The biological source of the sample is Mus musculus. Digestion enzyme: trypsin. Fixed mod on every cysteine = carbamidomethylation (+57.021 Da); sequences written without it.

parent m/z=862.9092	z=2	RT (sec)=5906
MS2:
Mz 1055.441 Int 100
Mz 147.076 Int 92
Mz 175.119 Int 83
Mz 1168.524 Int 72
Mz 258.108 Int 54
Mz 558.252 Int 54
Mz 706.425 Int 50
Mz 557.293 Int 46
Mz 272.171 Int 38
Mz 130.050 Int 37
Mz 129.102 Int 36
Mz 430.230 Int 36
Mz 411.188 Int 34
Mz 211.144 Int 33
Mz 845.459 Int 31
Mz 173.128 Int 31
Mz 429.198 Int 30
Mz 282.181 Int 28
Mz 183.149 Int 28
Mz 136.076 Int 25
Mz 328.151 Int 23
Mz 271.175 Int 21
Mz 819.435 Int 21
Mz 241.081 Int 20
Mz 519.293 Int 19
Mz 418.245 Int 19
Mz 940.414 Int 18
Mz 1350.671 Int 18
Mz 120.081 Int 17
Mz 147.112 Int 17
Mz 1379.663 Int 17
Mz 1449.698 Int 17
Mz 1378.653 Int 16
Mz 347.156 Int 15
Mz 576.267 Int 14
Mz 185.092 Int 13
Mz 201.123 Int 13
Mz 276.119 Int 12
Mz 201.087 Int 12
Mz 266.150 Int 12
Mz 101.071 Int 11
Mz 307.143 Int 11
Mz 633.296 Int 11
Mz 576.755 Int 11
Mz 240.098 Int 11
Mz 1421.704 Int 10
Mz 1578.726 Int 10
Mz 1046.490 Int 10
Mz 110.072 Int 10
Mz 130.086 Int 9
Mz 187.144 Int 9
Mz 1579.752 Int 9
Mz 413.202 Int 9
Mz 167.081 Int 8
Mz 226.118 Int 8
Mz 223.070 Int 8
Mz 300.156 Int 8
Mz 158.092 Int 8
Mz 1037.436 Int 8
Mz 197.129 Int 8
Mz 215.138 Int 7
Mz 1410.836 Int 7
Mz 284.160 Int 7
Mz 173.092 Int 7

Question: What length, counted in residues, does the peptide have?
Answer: 15 residues in total.

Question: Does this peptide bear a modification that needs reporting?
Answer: No reportable modification.

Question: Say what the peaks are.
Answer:
* 101.071 = imm. Q
* 120.081 = imm. F
* 130.050 = y1-NH3
* 136.076 = imm. Y
* 147.076 = y1
* 258.108 = y2-H2O
* 276.119 = y2
* 282.181 = int. PLA
* 347.156 = y3
* 413.202 = b7^2
* 557.293 = y5
* 633.296 = b11^2
* 940.414 = b8
* 1037.436 = b9-H2O
* 1055.441 = b9
* 1168.524 = b10
* 1350.671 = a12
* 1378.653 = b12
* 1379.663 = b12+i
* 1421.704 = a13
* 1449.698 = b13

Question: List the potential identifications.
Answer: AYTGREFDDLPLAEQ
Reliability: confident, 99%

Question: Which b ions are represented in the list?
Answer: b7, b8, b9, b10, b11, b12 and b13.

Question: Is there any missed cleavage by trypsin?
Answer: Uncut after R5; total 1.